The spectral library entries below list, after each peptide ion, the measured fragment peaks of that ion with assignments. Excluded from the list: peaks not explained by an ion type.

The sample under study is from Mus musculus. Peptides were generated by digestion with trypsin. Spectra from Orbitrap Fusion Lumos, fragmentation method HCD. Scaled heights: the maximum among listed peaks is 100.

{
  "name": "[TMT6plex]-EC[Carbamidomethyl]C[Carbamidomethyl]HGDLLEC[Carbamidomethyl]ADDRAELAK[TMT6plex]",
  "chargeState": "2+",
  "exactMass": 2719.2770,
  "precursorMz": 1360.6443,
  "msms": {"230.170": [39, "tag ion"],"331.218": [12, "a1"],"359.213": [21, "b1"],"376.276": [19, "y1"],"447.313": [13, "y2"],"491.249": [10, "a2"],"519.244": [17, "b2"],"560.398": [13, "y3"],"651.280": [28, "a3"],"679.275": [20, "b3"],"689.440": [7, "y4"],"760.477": [11, "y5"],"788.339": [27, "a4"],"816.334": [26, "b4"],"866.960": [14, "y13++"],"873.355": [11, "b5"],"899.552": [13, "y6-NH3"],"916.578": [65, "y6"],"980.911": [5, "b14++"],"988.382": [100, "b6"],"1014.579": [14, "y7-NH3"],"1021.513": [8, "y16++"],"1031.605": [83, "y7"],"1073.471": [8, "a7"],"1080.952": [9, "b16++"],"1101.466": [21, "b7"],"1129.606": [5, "y8-NH3"],"1137.493": [4, "b17++"],"1146.633": [6, "y8"],"1173.019": [6, "b18++"],"1181.542": [8, "y18++"],"1186.554": [7, "a8"],"1214.550": [19, "b8"],"1217.670": [8, "y9"],"1343.600": [19, "b9"],"1351.641": [22, "precursor-H2O++"],"1377.700": [22, "y10"],"1503.620": [4, "b10"],"1506.743": [10, "y11"],"1619.826": [10, "y12"],"1689.687": [20, "b12"],"1715.882": [4, "y13-NH3"],"1732.911": [37, "y13"],"1804.713": [12, "b13"],"1904.958": [15, "y15"]}
}
Confidence: 99%

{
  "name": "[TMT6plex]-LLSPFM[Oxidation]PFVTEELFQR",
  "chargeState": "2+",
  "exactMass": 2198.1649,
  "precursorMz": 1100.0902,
  "msms": {"120.081": [12, "imm F"],"175.119": [18, "y1"],"230.170": [100, "tag ion"],"315.259": [46, "a1"],"343.254": [89, "b1"],"344.197": [7, "internal PFV"],"392.163": [5, "internal PFM[Oxidation]"],"428.343": [8, "a2"],"433.220": [6, "y3-NH3"],"450.247": [7, "y3"],"456.339": [60, "b2"],"515.376": [15, "a3"],"525.360": [7, "b3-H2O"],"543.370": [68, "b3"],"563.330": [17, "y4"],"692.373": [15, "y5"],"703.331": [6, "internal PFVTEE"],"759.497": [36, "a5"],"787.491": [21, "b5"],"821.417": [13, "y6"],"870.528": [16, "b6-CH4SO"],"922.461": [11, "y7"],"934.525": [10, "b6"],"1021.533": [5, "y8"],"1168.598": [6, "y9"],"1265.651": [35, "y10"],"1266.655": [50, "y10 M+1"],"1348.691": [10, "y11-CH4SO"],"1592.810": [22, "y13-CH4SO"],"1679.838": [12, "y14-CH4SO"],"1792.916": [9, "y15-CH4SO"]}
}
Confidence: 99%

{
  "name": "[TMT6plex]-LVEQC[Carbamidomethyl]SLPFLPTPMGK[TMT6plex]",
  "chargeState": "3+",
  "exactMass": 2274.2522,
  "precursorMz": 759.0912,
  "msms": {"120.081": [10, "imm F"],"133.043": [3, "imm C(cam)"],"171.113": [8, "internal PT-CO"],"181.097": [6, "internal PT-H2O"],"183.149": [4, "internal LP-CO"],"199.108": [7, "internal PT"],"201.106": [7, "internal PM-CO"],"211.144": [5, "internal LP"],"217.133": [40, "internal PF-CO"],"229.100": [4, "internal PM"],"230.170": [36, "tag ion"],"245.128": [35, "internal PF"],"315.259": [8, "a1"],"331.199": [24, "y4++"],"343.254": [18, "b1"],"358.212": [7, "internal LPF"],"376.276": [22, "y1"],"414.328": [3, "a2"],"433.297": [48, "y2"],"442.323": [30, "b2"],"543.371": [3, "a3"],"564.338": [32, "y3"],"571.365": [42, "b3"],"661.391": [100, "y4"],"671.428": [4, "a4"],"699.424": [23, "b4"],"762.438": [16, "y5"],"841.479": [7, "y6-H2O"],"859.490": [69, "y6"],"918.491": [16, "a6"],"928.475": [41, "b6-H2O"],"946.486": [64, "b6"],"972.571": [4, "y7"],"973.576": [4, "y7 M+1"],"1031.575": [20, "a7"],"1041.559": [19, "b7-H2O"],"1059.570": [53, "b7"],"1156.621": [3, "b8"],"1216.695": [4, "y9"],"1217.698": [5, "y9 M+1"],"1275.695": [3, "a9"],"1303.690": [8, "b9"],"1304.694": [13, "b9 M+1"]}
}
Confidence: 99%

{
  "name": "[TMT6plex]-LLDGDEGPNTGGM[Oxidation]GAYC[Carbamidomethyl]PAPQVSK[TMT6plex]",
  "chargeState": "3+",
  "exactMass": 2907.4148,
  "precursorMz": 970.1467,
  "msms": {"136.076": [8, "imm Y"],"198.123": [3, "internal PQ-CO"],"205.064": [5, "internal GM[Oxidation]"],"226.118": [17, "internal PQ"],"230.170": [25, "tag ion"],"262.085": [5, "internal GGM[Oxidation]"],"315.259": [4, "a1"],"324.101": [4, "internal YC[Carbamidomethyl]"],"325.187": [6, "internal PQV"],"329.128": [11, "internal C[Carbamidomethyl]PA"],"343.254": [11, "b1"],"376.276": [21, "y1"],"394.247": [11, "y5++"],"456.339": [6, "b2"],"463.308": [39, "y2"],"562.377": [30, "y3"],"571.366": [31, "b3"],"628.387": [4, "b4"],"673.409": [7, "y4-NH3"],"690.434": [8, "y4"],"743.414": [43, "b5"],"787.488": [100, "y5"],"844.461": [10, "a6"],"858.524": [12, "y6"],"872.456": [35, "b6"],"911.468": [7, "b7-H2O"],"929.478": [44, "b7"],"955.577": [71, "y7"],"1026.528": [3, "b8"],"1098.581": [4, "y8-NH3"],"1112.580": [5, "a9"],"1115.608": [20, "y8"],"1140.573": [29, "b9"],"1213.627": [6, "a10"],"1223.609": [9, "b10-H2O"],"1241.622": [11, "b10"],"1278.673": [8, "y9"],"1280.632": [4, "b11-H2O"],"1298.642": [9, "b11"],"1337.648": [3, "b12-H2O"],"1355.663": [11, "b12"],"1566.758": [5, "b15-CH4SO"]}
}
Confidence: 99%